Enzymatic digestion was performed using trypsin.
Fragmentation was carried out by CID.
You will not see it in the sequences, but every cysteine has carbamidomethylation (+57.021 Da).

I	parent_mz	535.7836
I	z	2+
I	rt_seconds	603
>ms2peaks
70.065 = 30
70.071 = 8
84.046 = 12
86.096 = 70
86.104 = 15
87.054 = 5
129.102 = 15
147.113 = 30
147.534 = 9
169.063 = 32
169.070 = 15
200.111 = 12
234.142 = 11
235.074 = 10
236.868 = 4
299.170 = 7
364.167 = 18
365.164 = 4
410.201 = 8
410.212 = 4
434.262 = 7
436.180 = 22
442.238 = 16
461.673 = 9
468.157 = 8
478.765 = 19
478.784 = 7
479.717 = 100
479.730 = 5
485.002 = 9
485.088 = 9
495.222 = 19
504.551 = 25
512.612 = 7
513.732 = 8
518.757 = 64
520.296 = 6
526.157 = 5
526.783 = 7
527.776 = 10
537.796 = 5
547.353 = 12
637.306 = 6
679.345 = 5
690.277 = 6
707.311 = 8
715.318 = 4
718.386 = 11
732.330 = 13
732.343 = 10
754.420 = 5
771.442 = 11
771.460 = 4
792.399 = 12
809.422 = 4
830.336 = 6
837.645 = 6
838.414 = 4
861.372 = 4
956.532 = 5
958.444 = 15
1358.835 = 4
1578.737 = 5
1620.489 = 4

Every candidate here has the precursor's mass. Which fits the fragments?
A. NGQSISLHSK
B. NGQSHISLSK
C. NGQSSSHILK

It is B, NGQSHISLSK. Count of matched b and y ions: 5 for A, 8 for B and 4 for C.

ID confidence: very high
Peak labels:
Imm-Q-NH3 84.046
Imm-L/I 86.096
a1 87.054
y1-H2O 129.102
y1 147.113
y2 234.142
b8-H2O++ 410.212
y4 434.262
y9++ 478.765
precursor-H2O++ 526.783
y5 547.353
b6 637.306
b7-NH3 707.311
y7-NH3 754.420
y7 771.442
y9 956.532